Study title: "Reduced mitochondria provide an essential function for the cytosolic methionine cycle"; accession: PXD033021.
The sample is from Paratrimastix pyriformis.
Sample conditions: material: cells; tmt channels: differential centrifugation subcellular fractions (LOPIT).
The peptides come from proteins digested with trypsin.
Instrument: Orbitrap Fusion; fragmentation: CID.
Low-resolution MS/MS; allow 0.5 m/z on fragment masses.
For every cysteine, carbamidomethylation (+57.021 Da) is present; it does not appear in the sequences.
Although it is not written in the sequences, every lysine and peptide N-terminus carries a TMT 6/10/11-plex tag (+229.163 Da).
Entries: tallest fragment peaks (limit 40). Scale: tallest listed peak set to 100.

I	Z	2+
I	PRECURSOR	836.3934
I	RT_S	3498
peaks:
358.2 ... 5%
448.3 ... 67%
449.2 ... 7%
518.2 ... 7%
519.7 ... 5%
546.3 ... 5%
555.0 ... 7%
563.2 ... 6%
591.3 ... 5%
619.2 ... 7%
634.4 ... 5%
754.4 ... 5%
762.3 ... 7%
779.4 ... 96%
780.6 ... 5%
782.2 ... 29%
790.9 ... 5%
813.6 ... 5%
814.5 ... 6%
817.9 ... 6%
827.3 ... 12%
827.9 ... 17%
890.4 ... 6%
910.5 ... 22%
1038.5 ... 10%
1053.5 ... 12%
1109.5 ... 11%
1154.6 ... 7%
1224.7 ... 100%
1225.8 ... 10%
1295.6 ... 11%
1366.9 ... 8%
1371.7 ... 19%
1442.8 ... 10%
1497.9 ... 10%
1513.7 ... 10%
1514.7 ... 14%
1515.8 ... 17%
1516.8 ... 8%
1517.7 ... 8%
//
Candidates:
1. AGCTYQQADAAMR - 0.99
Chemical formula: C65[13C]4H111N20[15N]O23S2; Cleavages seen: 12 of 12; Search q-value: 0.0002; Protein's organism: Paratrimastix pyriformis; Observed mass: 1670.772 Da; Stretches of unproven order: none
Annotation: 358.2: b2, 448.3: y4, 449.2: y4+i, 518.2: b3, 546.3: y5-17, 563.2: y5, 591.3: a4, 619.2: b4, 634.4: y6, 754.4: a5, 762.3: y7, 782.2: b5, 827.3: prec-18(2+), 890.4: y8, 910.5: b6, 1038.5: b7, 1053.5: y9, 1109.5: b8, 1154.6: y10, 1224.7: b9, 1225.8: b9+i, 1295.6: b10, 1366.9: b11, 1371.7: y12, 1497.9: b12